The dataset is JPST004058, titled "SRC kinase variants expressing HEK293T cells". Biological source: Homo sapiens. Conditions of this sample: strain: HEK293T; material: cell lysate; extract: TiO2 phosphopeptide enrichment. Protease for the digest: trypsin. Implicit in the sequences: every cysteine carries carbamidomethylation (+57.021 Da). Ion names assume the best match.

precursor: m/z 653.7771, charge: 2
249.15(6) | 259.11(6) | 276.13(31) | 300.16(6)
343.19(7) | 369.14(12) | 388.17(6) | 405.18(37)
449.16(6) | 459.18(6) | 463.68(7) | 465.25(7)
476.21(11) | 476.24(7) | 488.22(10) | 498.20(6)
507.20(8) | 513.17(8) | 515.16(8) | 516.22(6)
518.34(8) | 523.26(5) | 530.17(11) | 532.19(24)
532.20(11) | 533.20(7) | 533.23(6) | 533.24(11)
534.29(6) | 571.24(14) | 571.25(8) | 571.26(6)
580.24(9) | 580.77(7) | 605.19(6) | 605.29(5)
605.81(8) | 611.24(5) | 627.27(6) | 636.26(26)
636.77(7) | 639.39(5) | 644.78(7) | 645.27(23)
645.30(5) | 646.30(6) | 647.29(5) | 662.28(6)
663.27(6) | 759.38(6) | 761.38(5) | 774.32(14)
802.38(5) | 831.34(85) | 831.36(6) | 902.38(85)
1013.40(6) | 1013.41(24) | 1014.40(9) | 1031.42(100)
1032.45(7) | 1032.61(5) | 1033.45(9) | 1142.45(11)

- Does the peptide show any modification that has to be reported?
  Yes. Present: phosphorylation on Y8.

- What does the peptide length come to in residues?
  10 residues in total.

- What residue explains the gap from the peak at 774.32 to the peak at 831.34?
  That is a gap of 57.02, so it matches glycine (G) (residue mass 57.02).

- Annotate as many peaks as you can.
  y(3) +Y[+79.9663]NR (532.19); y(4) +L (645.27); y(5) +E (774.32); y(6) +G (831.34); y(7) +A (902.38); y(8) +E (1031.42); y(8)^2 (516.22); y(9)^2 +Q (580.24); b(2) +FQ (276.13); b(3) +E (405.18); b(4) +A (476.21); b(5) +G (533.23); b(6) +E (662.28); y(3)-17 (515.16); y(4)-18 (627.27); y(8)-18 (1013.41); y(8)-17 (1014.40); y(8)-18^2 (507.20); y(9)-17 (1142.45); y(9)-18^2 (571.24); b(2)-17 (259.11); b(4)-17 (459.18); precursor-18^2 (644.78); GEL internal (300.16)

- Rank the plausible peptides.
  FQEAGELY[+79.9663]NR
Chance of being right: 99%

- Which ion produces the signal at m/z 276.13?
  m/z 276.13 corresponds to b(2), i.e. the first 2 residues (FQ), charge 1+.

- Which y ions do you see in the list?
  y3, y4, y5, y6, y7, y8 and y9.